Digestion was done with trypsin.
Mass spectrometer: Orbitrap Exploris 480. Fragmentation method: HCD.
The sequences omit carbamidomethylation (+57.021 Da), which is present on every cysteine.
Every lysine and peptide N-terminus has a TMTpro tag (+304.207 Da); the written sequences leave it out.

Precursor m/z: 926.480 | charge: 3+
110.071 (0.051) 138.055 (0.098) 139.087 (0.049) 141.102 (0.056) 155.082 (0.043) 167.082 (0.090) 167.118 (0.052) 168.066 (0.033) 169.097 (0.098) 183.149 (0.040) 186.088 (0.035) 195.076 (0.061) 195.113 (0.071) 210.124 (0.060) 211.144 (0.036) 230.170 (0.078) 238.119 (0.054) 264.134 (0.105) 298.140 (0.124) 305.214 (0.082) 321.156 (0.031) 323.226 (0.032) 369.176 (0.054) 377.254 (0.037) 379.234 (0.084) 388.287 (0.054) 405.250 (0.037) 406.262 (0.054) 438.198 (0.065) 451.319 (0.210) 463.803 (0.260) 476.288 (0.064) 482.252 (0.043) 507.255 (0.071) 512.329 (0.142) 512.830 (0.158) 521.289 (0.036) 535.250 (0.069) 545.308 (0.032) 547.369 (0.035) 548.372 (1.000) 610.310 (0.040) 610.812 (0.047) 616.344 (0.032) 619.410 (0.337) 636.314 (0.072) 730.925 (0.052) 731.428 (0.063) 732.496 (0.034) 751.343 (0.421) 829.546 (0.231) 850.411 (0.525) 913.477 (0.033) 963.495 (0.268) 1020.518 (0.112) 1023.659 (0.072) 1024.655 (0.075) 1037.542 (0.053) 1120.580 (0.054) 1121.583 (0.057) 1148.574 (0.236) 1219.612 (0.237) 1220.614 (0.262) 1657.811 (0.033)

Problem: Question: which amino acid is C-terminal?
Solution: K, lysine.

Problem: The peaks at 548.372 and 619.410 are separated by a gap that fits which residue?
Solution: The spacing of 71.038 matches alanine (A), whose residue mass is 71.037.

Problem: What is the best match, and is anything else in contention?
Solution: TDDDVIGQAPAEAS(ph)PPPIAPK (confidence 0.99)

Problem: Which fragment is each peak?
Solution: 141.10 (AP-CO internal); 167.12 (PP-CO internal); 169.10 (AP internal); 183.15 (PI-CO internal); 186.09 (GQ internal); 195.11 (PP internal); 211.14 (PI internal); 298.14 (PAE internal); 305.21 (whole tag); 369.18 (APAE internal); 379.23 (PPIA internal); 405.25 (PPPI internal); 406.26 (b1); 451.32 (y1); 463.80 (y6²⁺); 476.29 (PPPIA internal); 512.33 (y7²⁺); 512.83 (y7²⁺ iso1); 521.29 (b2); 548.37 (y2); 619.41 (y3); 636.31 (b3); 730.93 (y12-H3PO4²⁺); 731.43 (y12-H3PO4²⁺ iso1); 732.50 (y4); 751.34 (b4); 829.55 (y5); 850.41 (b5); 963.50 (b6); 1020.52 (b7); 1023.66 (y7); 1024.66 (y7 iso1); 1120.58 (a8); 1121.58 (a8 iso1); 1148.57 (b8); 1219.61 (b9); 1220.61 (b9 iso1)

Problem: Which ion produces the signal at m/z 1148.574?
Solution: What appears at m/z 1148.574 is b8, namely the first 8 residues (TDDDVIGQ), charge 1+.

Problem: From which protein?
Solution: Cordon-bleu protein-like 1 (COBLL1, Q53SF7), residues 934 to 954.

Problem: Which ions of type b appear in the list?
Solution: b1, b2, b3, b4, b5, b6, b7, b8 and b9.

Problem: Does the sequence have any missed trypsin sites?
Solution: No missed cleavages.